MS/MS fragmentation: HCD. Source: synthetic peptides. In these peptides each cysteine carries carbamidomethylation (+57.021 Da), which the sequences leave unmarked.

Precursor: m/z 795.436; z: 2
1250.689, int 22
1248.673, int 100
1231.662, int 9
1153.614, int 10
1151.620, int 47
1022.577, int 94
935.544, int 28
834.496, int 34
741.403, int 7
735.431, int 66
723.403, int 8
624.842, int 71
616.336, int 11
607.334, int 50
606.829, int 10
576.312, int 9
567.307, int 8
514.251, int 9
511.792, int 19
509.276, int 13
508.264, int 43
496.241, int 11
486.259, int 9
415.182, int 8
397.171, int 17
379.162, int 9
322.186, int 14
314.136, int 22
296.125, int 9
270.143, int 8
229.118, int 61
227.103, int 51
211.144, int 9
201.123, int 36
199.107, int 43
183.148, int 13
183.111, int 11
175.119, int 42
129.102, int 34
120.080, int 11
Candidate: LDLPESTVKVWFR
Posterior probability: 99%
Chemical formula: C75H116N18O20 | Stretches of unproven order: L1-D2
Explained peaks: imm(F) = 120.080 | y1 = 175.119 | internal-LP-CO = 183.148 | internal-PE-CO = 199.107 | a2 = 201.123 | internal-LP = 211.144 | internal-PE = 227.103 | b2 = 229.118 | internal-PES-H2O = 296.125 | internal-PES = 314.136 | y2 = 322.186 | internal-PEST = 415.182 | y3 = 508.264 | y8++ = 511.792 | internal-PESTV = 514.251 | y9-H2O++ = 567.307 | y9++ = 576.312 | y4 = 607.334 | y10++ = 624.842 | y5 = 735.431 | y6 = 834.496 | y7 = 935.544 | y8 = 1022.577 | y9 = 1151.620 | y10 = 1248.673